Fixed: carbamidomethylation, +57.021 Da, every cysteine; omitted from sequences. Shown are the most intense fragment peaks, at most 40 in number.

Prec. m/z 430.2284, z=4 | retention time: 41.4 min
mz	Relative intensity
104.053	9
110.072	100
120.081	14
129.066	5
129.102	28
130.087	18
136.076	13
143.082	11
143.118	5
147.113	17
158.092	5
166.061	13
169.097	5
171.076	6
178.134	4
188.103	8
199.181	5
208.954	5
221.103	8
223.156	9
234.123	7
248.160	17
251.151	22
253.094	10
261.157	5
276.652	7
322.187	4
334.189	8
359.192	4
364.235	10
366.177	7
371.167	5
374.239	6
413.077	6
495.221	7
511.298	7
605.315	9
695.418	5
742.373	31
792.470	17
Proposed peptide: NTPVHM(+15.99)VMPALHLNK
Assignment confidence: 45%
Runners-up: NTPVHMVM(+15.99)PALHLNK (45%)
These differ only in where the modification sits.
Assigned peaks, taking the likeliest candidate: 104.053 (M immonium) | 110.072 (H immonium) | 129.102 (y1-H2O) | 130.087 (y1-NH3) | 147.113 (y1) | 188.103 (a2) | 261.157 (y2) | 322.187 (ALH internal) | 334.189 (PVH internal) | 364.235 (LHL internal) | 374.239 (y3) | 511.298 (y4) | 695.418 (y6) | 792.470 (y7)

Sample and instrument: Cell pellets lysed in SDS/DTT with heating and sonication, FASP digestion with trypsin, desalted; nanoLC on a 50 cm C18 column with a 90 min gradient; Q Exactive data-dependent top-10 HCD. The sample: organism: Treponema pedis; material: cell pellet. Digestion of the proteins employed trypsin. Instrument of acquisition: Q Exactive.